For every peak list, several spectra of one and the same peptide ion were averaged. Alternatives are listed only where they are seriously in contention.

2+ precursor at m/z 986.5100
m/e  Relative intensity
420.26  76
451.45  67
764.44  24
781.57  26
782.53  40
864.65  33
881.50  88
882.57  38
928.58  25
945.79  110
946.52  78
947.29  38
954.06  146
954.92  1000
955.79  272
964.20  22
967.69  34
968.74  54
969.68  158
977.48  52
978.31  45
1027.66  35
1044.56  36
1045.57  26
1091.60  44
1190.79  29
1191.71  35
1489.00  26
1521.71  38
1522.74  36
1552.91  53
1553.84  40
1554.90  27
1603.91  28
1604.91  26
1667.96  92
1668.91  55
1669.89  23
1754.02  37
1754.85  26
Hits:
1. [iTRAQ8plex]-DNTFVYM[Oxidation]C[Carbamidomethyl]GLK[iTRAQ8plex] (prob. 0.99)
PTMs: an iTRAQ 8-plex tag on the N-terminus, oxidation on M7, carbamidomethylation on C8 and an iTRAQ 8-plex tag on K11
Molecular formula: C73[13C]14H138N20[15N]2O25S2
Theoretical neutral mass: 1971.0055 Da
Stretches of unproven order: N2-F4, C8-L10
Fragment matches: 881.50 -> b(5), 420.26 -> b(1), 451.45 -> y(1), 1552.91 -> y(10), 977.48 -> precursor-H2O^2, 1091.60 -> y(6), 1553.84 -> y(10) 13C, 782.53 -> b(4), 882.57 -> b(5) 13C, 1521.71 -> b(10), 1044.56 -> b(6), 1522.74 -> b(10) 13C, 1027.66 -> b(6)-NH3, 1191.71 -> b(7), 1190.79 -> y(7), 781.57 -> y(4), 1045.57 -> b(6) 13C, 928.58 -> y(5)

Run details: The sample is from Arabidopsis thaliana. How were the ions fragmented? By CID. Expect fragment mass errors of up to 0.5 m/z.